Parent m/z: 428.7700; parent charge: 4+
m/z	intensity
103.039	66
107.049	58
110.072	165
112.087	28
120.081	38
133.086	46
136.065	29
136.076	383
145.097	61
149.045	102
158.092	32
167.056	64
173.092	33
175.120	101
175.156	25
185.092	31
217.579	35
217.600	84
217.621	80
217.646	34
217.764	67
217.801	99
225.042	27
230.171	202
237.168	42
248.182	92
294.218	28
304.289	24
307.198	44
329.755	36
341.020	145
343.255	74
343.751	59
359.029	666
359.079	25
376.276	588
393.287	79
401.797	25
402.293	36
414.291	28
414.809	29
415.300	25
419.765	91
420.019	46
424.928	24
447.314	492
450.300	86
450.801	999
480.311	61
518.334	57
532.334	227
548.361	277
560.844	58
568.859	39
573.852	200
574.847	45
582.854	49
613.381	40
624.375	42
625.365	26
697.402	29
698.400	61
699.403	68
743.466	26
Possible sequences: {"[+229.1629]-K[+229.1629]VVDYTTAK[+229.1629]": 0.99}
Theoretical neutral mass: 1711.0489 Da
Explained intensity: 53%
Bonds covered: 8 of 8
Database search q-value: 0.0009
Labelled peaks: 136.08 [imm Y]; 145.10 [internal TA-CO]; 173.09 [internal TA]; 230.17 [tag ion]; 294.22 [b1++]; 343.75 [b2++]; 376.28 [y1]; 393.29 [b3++]; 447.31 [y2]; 450.80 [b4++]; 532.33 [b5++]; 548.36 [y3]; 573.85 [b6-H2O++]; 582.85 [b6++]; 624.38 [b7-H2O++]

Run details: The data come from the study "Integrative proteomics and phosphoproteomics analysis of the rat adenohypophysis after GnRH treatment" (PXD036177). Sample from Rattus norvegicus. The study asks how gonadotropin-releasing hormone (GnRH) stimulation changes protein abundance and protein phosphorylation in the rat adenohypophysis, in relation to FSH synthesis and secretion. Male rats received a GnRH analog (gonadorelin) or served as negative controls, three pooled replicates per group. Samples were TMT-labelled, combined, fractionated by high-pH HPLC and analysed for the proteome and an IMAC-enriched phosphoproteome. Protease used: trypsin. Peptides were fragmented with HCD and the spectra were recorded on Q Exactive HF.